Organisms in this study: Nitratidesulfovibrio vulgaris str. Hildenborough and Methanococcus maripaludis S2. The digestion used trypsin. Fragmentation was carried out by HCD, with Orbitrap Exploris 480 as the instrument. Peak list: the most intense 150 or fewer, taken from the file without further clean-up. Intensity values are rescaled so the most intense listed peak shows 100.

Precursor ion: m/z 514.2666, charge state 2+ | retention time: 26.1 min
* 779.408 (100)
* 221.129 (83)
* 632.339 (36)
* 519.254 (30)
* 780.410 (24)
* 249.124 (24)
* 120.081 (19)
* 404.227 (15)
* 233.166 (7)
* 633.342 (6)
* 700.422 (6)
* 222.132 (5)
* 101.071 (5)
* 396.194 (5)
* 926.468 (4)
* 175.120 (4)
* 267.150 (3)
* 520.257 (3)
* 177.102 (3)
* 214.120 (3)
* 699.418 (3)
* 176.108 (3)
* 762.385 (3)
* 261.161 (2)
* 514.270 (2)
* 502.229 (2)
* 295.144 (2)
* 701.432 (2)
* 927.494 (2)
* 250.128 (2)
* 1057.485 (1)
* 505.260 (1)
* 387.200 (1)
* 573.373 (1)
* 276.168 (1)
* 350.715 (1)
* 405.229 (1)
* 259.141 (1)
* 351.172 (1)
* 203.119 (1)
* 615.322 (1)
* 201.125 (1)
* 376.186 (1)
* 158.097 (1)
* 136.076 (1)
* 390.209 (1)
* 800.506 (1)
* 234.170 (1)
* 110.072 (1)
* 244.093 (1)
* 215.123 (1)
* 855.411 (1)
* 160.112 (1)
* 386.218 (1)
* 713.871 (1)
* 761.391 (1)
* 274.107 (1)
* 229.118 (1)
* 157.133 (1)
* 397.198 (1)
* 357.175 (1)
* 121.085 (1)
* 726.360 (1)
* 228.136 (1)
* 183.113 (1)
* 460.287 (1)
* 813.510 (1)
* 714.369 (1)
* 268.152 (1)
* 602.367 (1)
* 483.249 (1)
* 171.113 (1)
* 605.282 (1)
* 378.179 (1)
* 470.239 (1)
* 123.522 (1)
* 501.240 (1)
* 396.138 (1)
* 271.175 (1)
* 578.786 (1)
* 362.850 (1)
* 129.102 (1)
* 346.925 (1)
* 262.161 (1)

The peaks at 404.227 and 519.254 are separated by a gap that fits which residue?
For a gap of 115.027, the match is aspartate (D), with residue mass 115.027.

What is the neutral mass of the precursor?
It is 1026.519 Da, since (m/z − 1.00728) × 2 gives that value.

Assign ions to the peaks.
175.120 -> y1; 276.168 -> y2; 404.227 -> y3; 519.254 -> y4; 632.339 -> y5; 779.408 -> y6; 390.209 -> y6(2+); 926.468 -> y7; 249.124 -> b2; 396.194 -> b3; 259.141 -> y2-NH3; 386.218 -> y3-H2O; 387.200 -> y3-NH3; 501.240 -> y4-H2O; 502.229 -> y4-NH3; 761.391 -> y6-H2O; 762.385 -> y6-NH3; 378.179 -> b3-H2O; 221.129 -> a2; 505.260 -> precursor-H2O(2+); 514.270 -> precursor(2+); 201.125 -> ID-CO internal; 229.118 -> ID internal; 233.166 -> FI-CO internal; 244.093 -> DQ internal; 261.161 -> FI internal; 267.150 -> FF-CO internal; 295.144 -> FF internal; 376.186 -> FID internal; 101.071 -> immonium Q; 120.081 -> immonium F; 121.085 -> immonium F+i; 222.132 -> a2+i; 234.170 -> FI-CO internal+i; 250.128 -> b2+i; 262.161 -> FI internal+i; 268.152 -> FF-CO internal+i; 397.198 -> b3+i; 405.229 -> y3+i; 520.257 -> y4+i; 633.342 -> y5+i; 780.410 -> y6+i

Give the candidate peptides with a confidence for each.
{"TFFIDQTR": 0.99}

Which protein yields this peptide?
Formate dehydrogenase, beta subunit, putative (DVU_2481, Q728X1, Nitratidesulfovibrio vulgaris), residues 28 to 35.

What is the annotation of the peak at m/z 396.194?
m/z 396.194 is identified as b3, representing the first 3 residues (TFF), charge 1+.